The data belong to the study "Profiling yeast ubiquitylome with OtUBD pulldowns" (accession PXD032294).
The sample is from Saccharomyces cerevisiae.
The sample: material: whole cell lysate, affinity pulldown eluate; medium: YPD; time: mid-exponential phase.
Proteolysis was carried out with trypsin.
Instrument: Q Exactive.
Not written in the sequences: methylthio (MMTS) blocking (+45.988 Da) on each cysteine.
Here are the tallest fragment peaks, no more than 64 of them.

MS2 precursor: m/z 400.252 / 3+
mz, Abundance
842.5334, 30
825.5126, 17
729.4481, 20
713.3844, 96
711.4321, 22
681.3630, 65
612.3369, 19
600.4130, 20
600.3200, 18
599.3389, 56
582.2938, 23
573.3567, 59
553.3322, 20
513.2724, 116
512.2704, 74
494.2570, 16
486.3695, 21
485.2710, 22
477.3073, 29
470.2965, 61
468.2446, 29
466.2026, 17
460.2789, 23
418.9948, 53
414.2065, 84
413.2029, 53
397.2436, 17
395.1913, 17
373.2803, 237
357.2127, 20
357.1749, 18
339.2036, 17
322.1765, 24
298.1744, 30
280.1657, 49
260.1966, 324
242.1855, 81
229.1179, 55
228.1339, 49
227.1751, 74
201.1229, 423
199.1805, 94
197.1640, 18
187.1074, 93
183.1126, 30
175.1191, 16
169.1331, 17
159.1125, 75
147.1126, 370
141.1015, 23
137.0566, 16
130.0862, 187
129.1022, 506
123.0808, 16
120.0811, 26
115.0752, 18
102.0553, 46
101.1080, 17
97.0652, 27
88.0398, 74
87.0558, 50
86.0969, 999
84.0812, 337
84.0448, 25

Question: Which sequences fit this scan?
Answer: DLKLENILLK
Confidence: very strong, 99%

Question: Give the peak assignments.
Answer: immonium E-H2O (84.0448), immonium K-NH3 (84.0812), immonium L/I (86.0969), immonium N (87.0558), a1 (88.0398), immonium K (101.1080), immonium E (102.0553), y1-H2O (129.1022), y1-NH3 (130.0862), y1 (147.1126), internal IL-CO (199.1805), a2 (201.1229), internal IL (227.1751), internal NI (228.1339), b2 (229.1179), y2-H2O (242.1855), y2 (260.1966), b3-H2O (339.2036), internal LEN (357.1749), b3 (357.2127), y3 (373.2803), b4 (470.2965), y8-NH3^2 (477.3073), internal KLEN (485.2710), y4 (486.3695), b5 (599.3389), y5 (600.4130), y6-H2O (711.4321), b6 (713.3844), y6 (729.4481), y7-NH3 (825.5126), y7 (842.5334)

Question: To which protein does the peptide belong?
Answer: Serine/threonine-protein kinase PRR1 (PRR1, P28708), residues 354 to 363.

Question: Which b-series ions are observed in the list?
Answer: b2, b3, b4, b5 and b6.

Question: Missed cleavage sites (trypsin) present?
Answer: Missed cleavages: 1; C-terminal to K3.